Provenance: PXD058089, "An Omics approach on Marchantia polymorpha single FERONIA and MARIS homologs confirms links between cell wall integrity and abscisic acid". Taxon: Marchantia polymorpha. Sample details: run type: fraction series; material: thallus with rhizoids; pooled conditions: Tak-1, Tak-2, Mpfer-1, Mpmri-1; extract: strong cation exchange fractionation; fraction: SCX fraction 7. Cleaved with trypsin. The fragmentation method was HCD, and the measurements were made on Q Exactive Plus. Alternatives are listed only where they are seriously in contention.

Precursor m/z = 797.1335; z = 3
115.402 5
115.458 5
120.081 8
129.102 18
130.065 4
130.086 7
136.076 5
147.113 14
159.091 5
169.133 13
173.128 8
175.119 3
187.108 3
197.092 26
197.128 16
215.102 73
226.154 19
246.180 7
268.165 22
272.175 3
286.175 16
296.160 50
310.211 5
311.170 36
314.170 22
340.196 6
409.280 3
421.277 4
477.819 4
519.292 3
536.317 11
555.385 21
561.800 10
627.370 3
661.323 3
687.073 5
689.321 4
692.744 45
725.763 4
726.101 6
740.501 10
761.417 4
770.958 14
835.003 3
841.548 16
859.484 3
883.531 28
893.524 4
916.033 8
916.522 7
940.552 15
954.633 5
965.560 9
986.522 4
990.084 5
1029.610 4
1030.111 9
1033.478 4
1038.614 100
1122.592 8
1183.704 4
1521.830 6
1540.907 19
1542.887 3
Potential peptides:
- [Acetyl]-ATVPVNPKPFLNDLTGKPVIVK (0.99)
Molecular formula: C112H185N27O30
Precursor error: +0.3 ppm
Share of listed intensity explained: 82%
Backbone bonds with an ion: 14 of 21
Order not fixed by the main ion series: A1-T2, P9-L11, N12-D13, G16-K17, P18-I20
Ions assigned:
115.402 5 ?
115.458 5 ?
120.081 8 imm F
129.102 18 y1-H2O
130.065 4 ?
130.086 7 y1-NH3
136.076 5 ?
147.113 14 y1
159.091 5 ?
169.133 13 int(VP-CO)
173.128 8 ?
175.119 3 ?
187.108 3 a2
197.092 26 b2-H2O
197.128 16 int(VP)
215.102 73 b2
226.154 19 int(PK)
246.180 7 y2
268.165 22 ?
272.175 3 ?
286.175 16 a3
296.160 50 b3-H2O
310.211 5 int(PVI)
311.170 36 int(PVN)
314.170 22 b3
340.196 6 int(NPK)
409.280 3 int(PVIV)
421.277 4 y8^2+
477.819 4 y9^2+
519.292 3 ?
536.317 11 int(PVNPK)
555.385 21 y5
561.800 10 ?
627.370 3 ?
661.323 3 ?
687.073 5 ?
689.321 4 ?
692.744 45 y19^3+
725.763 4 y20^3+
726.101 6 y20^3+ isotope
740.501 10 y7
761.417 4 ?
770.958 14 y14^2+
835.003 3 y15^2+
841.548 16 y8
859.484 3 ?
883.531 28 y16^2+
893.524 4 ?
916.033 8 ?
916.522 7 ?
940.552 15 y17^2+
954.633 5 y9
965.560 9 ?
986.522 4 ?
990.084 5 y18^2+
1029.610 4 y19-H2O^2+
1030.111 9 y19-H2O^2+ isotope
1033.478 4 ?
1038.614 100 y19^2+
1122.592 8 ?
1183.704 4 y11
1521.830 6 ?
1540.907 19 y14
1542.887 3 ?